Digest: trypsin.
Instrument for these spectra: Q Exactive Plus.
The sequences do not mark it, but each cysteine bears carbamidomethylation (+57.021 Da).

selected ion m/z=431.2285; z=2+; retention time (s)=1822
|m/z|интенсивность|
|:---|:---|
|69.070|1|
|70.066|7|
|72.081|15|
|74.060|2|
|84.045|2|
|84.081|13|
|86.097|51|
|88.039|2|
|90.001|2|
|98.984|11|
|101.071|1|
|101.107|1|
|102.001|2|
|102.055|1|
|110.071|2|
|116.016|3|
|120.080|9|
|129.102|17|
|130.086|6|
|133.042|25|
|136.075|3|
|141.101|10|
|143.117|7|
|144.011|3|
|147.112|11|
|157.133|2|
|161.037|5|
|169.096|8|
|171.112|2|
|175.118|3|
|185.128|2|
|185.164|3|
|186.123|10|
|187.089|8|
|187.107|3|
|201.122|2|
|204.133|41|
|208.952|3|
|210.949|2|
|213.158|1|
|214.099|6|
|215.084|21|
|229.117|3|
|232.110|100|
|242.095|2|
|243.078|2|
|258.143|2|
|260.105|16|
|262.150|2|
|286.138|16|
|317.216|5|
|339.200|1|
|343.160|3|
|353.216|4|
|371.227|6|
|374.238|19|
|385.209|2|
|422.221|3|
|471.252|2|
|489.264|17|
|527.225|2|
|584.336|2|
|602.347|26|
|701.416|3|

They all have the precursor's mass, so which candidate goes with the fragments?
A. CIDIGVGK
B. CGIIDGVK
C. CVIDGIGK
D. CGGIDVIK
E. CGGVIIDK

It's C: CVIDGIGK. b and y ions matched in the spectrum: 3 for A, 2 for B, 8 for C, 2 for D and 2 for E.

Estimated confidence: 99%
Annotation: 72.08 immonium V; 84.08 immonium K-NH3; 86.10 immonium L/I; 88.04 immonium D; 101.11 immonium K; 129.10 y1-H2O+; 130.09 y1-NH3+; 133.04 a1+; 143.12 internal-GI-CO; 147.11 y1+; 171.11 internal-GI; 185.16 internal-VI-CO; 186.12 y2-H2O+; 187.11 y2-NH3+; 201.12 internal-ID-CO; 204.13 y2+; 213.16 internal-VI; 229.12 internal-ID; 232.11 a2+; 242.10 b2-H2O+; 260.11 b2+; 286.14 internal-IDG; 317.22 y3+; 343.16 internal-DGIG; 374.24 y4+; 385.21 internal-VIDG; 422.22 precursor-H2O++; 471.25 y5-H2O+; 489.26 y5+; 527.23 b5-H2O+; 584.34 y6-H2O+; 602.35 y6+; 701.42 y7+